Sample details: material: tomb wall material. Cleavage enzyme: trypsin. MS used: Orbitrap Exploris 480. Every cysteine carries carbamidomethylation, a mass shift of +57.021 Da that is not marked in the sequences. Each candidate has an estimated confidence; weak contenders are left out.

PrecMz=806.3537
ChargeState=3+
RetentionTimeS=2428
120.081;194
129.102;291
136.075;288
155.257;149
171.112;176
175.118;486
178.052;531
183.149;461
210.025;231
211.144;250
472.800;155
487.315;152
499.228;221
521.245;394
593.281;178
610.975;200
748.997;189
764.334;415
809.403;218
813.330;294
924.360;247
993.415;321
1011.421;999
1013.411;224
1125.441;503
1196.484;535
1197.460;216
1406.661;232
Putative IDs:
  LPCQPCGPTPLANSCNESCVR - secure
Modified residues: only the fixed ones
Matched intensity: 61%
Cleavages seen: 11 of 20
Observed mass: 2416.039 Da
Explained peaks: 1011.421 b9+ | 1196.484 y10+ | 1125.441 y9+ | 175.118 y1+ | 183.149 a2+ | 764.334 y6+ | 521.245 y4+ | 993.415 b9-H2O+ | 813.330 b7+ | 211.144 b2+ | 924.360 y7+ | 1406.661 b13+ | 499.228 b4+